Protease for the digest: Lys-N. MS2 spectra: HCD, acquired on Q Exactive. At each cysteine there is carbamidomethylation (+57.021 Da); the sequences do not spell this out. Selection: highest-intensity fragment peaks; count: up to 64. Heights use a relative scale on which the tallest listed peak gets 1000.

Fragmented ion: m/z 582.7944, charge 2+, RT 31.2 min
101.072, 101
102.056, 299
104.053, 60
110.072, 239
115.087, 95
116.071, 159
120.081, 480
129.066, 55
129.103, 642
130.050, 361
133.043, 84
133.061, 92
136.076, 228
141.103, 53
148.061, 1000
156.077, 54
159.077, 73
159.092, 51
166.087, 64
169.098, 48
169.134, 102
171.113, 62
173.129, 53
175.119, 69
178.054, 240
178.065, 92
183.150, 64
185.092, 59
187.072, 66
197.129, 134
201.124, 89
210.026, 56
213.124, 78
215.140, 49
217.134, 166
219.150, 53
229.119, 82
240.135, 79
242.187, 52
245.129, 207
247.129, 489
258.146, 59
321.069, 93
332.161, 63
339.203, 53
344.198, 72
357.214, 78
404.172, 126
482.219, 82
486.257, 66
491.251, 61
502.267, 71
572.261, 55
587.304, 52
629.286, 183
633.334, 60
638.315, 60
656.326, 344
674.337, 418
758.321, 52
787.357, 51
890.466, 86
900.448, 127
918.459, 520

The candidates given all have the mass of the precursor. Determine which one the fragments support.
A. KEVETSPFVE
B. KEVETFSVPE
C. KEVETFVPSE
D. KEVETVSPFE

Selected: A, KEVETSPFVE. Matched b and y ions by option: 9 for A, 5 for B, 5 for C and 5 for D.

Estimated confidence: 0.99
Annotation: immonium E 102.056; immonium F 120.081; y1-H2O 130.050; y1 148.061; internal SP 185.092; internal PF-CO 217.134; y2-H2O 229.119; b2-H2O 240.135; internal PF 245.129; y2 247.129; b2 258.146; internal SPF 332.161; b3-H2O 339.203; internal PFV 344.198; b3 357.214; b4 486.257; y4 491.251; b5 587.304; b6-H2O 656.326; b6 674.337; a8 890.466; b8-H2O 900.448; b8 918.459